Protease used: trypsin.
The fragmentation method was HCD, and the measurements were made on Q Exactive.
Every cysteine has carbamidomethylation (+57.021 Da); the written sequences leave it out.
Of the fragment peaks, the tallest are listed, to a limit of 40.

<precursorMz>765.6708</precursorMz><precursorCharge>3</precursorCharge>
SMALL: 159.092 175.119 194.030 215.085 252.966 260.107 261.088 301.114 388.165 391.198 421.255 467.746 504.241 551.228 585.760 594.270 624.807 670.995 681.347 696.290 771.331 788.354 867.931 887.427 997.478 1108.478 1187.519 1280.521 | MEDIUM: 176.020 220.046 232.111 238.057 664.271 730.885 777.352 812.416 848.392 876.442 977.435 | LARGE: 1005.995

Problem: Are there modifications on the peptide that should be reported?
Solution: No reportable modification.

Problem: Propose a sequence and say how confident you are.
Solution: WTEKNEVQGDMEALCNNEK
Conf.: firm, 99%

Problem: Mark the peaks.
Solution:
ion	m/z
imm(W)	159.092
int(QGD)	301.114
int(LCN)	388.165
y4	504.241
b10-NH3++	585.760
b10++	594.270
y5	664.271
b6-NH3	771.331
y6	777.352
b6	788.354
y7	848.392
b7	887.427
y8	977.435
b8-H2O	997.478
y9	1108.478
b10	1187.519
y11	1280.521

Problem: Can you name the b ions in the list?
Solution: b6, b7 and b10.

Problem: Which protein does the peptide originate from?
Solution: Long-chain-fatty-acid--CoA ligase (NEMVEDRAFT_v1g239941, A7RQC0), residues 568 to 586.

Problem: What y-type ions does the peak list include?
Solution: y4, y5, y6, y7, y8, y9 and y11.